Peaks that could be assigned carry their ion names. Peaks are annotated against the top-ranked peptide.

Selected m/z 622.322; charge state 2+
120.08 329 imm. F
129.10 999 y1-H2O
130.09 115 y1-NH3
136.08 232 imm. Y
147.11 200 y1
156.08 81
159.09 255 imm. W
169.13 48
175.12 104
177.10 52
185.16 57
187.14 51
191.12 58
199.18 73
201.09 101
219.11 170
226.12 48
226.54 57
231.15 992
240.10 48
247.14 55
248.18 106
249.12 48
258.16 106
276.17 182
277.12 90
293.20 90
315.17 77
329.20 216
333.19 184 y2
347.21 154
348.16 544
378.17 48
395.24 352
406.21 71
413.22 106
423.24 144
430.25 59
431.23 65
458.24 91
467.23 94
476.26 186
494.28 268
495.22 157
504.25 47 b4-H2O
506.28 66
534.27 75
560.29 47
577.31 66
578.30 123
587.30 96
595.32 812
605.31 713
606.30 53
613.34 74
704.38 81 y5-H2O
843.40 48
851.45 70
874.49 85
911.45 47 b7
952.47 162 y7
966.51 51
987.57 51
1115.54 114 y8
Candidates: {"KYTEFLEWK": "99%"}
PTMs: none | Monoisotopic mass: 1242.6285 Da | Matched intensity: 26% | Cleavages seen: 4 of 8 | Species: Fervidobacterium pennivorans

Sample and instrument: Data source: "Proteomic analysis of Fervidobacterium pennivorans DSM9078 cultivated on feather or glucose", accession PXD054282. The sample was sourced from Fervidobacterium pennivorans DSM 9078. Sample conditions: strain: DSM 9078; genome: CP003260. The digest was prepared with trypsin. Data acquired on Orbitrap Exploris 480.